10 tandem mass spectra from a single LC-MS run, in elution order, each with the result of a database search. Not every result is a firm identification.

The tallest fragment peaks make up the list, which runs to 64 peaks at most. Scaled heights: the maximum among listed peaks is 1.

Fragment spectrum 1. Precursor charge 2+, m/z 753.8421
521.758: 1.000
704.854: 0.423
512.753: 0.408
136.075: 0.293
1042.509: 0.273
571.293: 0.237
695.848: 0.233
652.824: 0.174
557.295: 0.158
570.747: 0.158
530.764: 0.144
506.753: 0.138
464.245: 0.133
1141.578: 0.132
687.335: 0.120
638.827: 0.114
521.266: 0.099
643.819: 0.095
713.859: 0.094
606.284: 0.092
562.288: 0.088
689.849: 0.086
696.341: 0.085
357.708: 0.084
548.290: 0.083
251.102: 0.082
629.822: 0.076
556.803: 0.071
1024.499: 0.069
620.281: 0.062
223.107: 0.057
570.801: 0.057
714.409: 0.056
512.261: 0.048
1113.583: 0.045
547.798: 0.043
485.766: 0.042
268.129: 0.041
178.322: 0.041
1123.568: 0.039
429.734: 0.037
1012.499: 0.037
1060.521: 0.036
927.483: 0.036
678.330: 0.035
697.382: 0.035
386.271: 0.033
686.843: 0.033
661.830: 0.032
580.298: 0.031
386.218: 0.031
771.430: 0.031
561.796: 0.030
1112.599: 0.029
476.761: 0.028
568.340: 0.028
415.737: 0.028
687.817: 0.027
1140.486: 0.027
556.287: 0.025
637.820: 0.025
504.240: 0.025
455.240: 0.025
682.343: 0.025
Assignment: not identified

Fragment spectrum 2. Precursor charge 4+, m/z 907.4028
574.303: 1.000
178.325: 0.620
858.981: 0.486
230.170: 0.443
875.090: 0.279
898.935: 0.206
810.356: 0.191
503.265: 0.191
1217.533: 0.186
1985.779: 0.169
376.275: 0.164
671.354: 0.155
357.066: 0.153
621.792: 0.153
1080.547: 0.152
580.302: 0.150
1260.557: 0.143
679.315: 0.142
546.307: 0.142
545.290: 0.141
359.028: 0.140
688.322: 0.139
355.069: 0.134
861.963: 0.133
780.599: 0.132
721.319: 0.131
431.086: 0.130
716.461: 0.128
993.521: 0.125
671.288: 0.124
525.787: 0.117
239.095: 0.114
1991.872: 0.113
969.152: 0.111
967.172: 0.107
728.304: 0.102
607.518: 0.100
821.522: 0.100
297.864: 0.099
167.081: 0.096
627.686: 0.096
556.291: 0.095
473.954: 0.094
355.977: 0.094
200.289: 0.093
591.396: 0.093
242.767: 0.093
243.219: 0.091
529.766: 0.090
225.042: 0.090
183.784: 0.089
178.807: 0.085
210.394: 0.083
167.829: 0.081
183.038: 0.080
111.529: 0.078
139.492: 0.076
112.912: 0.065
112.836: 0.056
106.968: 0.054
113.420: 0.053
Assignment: none found

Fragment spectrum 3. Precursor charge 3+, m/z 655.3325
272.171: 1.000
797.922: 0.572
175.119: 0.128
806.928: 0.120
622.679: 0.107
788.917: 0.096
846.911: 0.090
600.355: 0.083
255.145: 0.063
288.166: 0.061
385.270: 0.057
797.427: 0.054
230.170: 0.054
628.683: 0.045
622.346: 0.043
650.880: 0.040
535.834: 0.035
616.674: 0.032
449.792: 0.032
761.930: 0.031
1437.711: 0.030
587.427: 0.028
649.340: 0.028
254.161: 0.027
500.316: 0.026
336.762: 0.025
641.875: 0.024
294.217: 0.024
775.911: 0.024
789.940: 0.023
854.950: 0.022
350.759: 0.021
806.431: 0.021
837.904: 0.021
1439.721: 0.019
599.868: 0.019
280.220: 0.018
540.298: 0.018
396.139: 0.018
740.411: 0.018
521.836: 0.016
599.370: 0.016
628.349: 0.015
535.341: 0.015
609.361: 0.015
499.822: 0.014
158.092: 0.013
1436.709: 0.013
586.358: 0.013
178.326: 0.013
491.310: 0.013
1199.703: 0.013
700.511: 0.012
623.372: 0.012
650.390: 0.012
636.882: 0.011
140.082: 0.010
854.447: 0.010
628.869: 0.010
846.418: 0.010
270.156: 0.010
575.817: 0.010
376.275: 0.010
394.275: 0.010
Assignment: none found

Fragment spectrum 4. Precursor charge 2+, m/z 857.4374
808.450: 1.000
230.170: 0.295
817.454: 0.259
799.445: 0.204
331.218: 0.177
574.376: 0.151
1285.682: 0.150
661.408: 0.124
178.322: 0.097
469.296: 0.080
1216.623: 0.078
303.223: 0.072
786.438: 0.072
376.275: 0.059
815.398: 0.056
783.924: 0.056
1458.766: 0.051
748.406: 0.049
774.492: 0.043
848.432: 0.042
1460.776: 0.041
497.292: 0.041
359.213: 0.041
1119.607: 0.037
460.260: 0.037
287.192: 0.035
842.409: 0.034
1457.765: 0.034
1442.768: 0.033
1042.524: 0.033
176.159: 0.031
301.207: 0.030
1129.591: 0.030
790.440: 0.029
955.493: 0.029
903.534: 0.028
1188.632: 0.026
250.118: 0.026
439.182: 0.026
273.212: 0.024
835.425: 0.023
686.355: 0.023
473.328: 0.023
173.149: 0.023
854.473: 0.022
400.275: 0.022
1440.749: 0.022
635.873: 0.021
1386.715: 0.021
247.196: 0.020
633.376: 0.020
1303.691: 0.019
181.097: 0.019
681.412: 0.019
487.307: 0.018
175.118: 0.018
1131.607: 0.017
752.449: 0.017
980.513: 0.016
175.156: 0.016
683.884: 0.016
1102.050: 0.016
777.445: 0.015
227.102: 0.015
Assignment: [TMT6plex]-TPS[Phospho]SEEISPTK[TMT6plex]
Conf.: strong, 95%
Next best: none in contention
Labelled peaks: 376.275 y1; 574.376 y3; 661.408 y4; 774.492 y5; 903.534 y6; 1119.607 y8; 331.218 b1; 1188.632 y9-H3PO4; 1285.682 y10-H3PO4; 497.292 b3-H3PO4; 842.409 b6-H3PO4; 955.493 b7-H3PO4; 1042.524 b8-H3PO4; 303.223 a1; 400.275 a2; 808.450 precursor-H3PO4++; 848.432 precursor-H2O++; 230.170 intact tag

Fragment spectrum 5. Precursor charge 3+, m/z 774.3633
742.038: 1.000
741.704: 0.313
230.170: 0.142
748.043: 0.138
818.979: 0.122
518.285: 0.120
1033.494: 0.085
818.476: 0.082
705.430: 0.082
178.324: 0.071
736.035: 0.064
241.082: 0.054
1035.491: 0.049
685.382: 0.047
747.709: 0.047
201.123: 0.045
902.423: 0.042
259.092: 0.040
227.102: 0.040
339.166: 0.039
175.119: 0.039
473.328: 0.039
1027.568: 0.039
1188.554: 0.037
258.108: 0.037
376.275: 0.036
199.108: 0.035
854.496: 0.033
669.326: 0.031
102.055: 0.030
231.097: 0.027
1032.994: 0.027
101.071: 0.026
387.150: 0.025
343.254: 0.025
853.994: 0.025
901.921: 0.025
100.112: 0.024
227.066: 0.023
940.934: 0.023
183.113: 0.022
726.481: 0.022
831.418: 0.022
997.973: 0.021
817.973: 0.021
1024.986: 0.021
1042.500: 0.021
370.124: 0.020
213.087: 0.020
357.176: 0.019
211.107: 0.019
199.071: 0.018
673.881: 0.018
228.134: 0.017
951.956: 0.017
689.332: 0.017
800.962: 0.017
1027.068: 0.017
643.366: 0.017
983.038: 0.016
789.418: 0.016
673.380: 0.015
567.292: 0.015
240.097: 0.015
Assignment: [TMT6plex]-LSTEENSES[Phospho]PRISC[Methylthio]GK[TMT6plex]
Conf.: very weak, 35%
Next best: [TMT6plex]-LSTEENS[Phospho]ESPRISC[Methylthio]GK[TMT6plex] - very weak, 5%
Labelled peaks (best match): 376.275 y1; 669.326 y4; 518.285 y7++; 343.254 b1; 789.418 b5; 940.934 y15-H3PO4++; 1188.554 b9-H3PO4; 741.704 precursor-H3PO4+++; 102.055 imm E; 230.170 intact tag

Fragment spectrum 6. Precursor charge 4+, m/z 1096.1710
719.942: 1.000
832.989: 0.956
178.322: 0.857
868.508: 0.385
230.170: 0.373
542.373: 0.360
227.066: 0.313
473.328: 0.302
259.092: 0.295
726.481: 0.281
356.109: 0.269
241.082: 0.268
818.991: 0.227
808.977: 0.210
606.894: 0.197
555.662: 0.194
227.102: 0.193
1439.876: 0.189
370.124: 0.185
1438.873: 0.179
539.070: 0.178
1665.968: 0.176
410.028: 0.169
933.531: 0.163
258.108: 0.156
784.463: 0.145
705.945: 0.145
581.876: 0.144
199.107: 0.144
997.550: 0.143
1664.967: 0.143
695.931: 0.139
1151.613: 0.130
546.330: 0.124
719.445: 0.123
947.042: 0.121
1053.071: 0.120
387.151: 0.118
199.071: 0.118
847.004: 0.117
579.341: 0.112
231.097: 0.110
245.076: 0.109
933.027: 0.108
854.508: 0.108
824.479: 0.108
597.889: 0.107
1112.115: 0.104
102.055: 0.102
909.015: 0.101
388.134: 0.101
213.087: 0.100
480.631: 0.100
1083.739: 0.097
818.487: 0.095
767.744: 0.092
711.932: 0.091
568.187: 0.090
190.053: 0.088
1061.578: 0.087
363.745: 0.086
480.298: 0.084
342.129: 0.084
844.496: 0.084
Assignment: no reliable match

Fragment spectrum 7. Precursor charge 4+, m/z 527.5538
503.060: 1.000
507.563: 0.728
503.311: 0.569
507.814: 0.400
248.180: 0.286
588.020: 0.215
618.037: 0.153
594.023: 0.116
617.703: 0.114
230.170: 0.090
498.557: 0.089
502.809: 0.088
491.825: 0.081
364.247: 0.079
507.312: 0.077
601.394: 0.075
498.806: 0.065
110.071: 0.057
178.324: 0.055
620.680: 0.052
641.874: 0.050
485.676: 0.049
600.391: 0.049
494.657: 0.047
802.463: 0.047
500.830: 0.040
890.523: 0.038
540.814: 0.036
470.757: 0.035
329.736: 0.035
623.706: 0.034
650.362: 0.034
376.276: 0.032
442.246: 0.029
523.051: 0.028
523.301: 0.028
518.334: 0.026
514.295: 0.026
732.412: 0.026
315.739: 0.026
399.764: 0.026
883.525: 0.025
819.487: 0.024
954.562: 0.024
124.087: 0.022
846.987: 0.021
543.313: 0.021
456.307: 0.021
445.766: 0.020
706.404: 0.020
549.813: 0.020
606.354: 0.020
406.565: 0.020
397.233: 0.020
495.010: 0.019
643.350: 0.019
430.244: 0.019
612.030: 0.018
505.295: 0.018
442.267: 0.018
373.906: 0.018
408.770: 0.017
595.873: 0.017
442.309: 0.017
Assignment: no peptide assigned

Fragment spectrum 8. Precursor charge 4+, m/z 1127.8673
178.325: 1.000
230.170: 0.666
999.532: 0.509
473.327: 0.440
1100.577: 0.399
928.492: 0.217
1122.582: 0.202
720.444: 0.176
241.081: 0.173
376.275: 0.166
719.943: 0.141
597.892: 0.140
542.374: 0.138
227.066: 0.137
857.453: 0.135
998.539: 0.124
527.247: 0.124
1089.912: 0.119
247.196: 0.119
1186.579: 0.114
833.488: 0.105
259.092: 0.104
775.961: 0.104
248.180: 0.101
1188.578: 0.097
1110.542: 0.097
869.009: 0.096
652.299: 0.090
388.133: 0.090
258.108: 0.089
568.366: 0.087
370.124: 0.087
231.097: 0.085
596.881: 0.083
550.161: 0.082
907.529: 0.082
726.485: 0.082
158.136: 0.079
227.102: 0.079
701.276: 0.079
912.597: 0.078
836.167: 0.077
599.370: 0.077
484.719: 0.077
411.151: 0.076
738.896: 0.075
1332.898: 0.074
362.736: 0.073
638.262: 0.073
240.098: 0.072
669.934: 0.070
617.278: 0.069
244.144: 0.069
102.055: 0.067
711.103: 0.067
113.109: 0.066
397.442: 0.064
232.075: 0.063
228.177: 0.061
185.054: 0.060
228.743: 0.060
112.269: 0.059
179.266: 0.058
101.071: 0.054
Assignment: no reliable match

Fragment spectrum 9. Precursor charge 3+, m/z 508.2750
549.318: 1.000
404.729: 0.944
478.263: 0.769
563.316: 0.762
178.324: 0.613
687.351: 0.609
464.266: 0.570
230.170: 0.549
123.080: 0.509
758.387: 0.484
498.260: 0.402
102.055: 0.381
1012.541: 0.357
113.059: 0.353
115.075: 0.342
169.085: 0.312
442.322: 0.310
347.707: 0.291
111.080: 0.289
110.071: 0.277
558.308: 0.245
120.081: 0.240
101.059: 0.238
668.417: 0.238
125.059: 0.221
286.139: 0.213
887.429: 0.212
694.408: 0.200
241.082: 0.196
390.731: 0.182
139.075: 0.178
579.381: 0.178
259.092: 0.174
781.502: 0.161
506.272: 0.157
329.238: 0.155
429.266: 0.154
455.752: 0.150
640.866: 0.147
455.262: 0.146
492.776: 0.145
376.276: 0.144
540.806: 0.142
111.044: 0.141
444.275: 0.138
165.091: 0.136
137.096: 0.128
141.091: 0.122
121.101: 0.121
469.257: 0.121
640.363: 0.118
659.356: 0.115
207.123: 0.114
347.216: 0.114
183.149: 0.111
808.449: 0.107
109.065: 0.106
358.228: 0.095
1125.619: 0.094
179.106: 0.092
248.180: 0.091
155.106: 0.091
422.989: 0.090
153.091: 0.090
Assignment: no confident match

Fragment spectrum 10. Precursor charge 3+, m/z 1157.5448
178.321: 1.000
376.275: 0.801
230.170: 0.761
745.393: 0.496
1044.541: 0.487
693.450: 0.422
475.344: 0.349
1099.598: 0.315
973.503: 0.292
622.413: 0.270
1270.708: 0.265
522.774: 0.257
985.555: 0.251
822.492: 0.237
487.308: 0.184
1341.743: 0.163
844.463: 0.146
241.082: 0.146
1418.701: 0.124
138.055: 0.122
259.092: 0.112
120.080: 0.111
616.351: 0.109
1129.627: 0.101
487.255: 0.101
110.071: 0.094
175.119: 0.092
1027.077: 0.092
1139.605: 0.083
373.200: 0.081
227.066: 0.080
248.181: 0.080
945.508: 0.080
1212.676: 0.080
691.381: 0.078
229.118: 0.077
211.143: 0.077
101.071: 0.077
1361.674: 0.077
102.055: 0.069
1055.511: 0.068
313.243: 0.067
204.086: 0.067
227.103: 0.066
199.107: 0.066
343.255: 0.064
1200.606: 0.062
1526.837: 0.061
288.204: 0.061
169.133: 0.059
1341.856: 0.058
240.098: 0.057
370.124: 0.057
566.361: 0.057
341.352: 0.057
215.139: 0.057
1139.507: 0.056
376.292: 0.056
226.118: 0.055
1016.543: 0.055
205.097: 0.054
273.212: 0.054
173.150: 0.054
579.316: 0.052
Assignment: no confident match

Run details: The sample originates from Mus musculus. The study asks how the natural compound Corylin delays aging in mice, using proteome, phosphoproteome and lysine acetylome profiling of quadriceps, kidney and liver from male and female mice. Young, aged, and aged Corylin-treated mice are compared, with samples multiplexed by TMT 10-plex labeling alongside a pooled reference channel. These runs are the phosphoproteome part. Experimental condition: strain: C57BL/6J; material: quadriceps muscle; extract: TiO2 phosphopeptide enrichment (acetyl-lysine flow-through); sex: female; mixed groups: young, aged, aged + Corylin, pooled reference. Cleavage enzyme: trypsin. The mass spectrometer was Orbitrap Fusion Lumos.